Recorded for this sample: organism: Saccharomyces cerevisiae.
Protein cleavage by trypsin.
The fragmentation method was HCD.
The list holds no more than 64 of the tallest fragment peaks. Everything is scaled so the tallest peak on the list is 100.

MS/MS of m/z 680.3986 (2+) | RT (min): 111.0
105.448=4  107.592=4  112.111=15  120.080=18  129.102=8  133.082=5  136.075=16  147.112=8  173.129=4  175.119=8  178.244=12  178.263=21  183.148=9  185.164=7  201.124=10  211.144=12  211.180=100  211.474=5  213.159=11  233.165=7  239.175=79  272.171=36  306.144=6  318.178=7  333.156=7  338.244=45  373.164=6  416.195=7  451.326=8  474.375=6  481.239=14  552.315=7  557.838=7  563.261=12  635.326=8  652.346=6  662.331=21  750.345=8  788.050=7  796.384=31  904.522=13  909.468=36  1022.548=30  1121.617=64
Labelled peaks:
147.112: y1
318.178: y3
481.239: y4
796.384: y7
909.468: y8
1022.548: y9
1121.617: y10
239.175: b2
338.244: b3
451.326: b4
129.102: y1-H2O
552.315: y10-H2O^2+
211.180: a2
185.164: int(IV-CO)
213.159: int(IV)
136.075: Y immonium
Putative peptide: (+26.02)-VIVILTDVYGNK - 80%
Precursor neutral mass: 1358.783 Da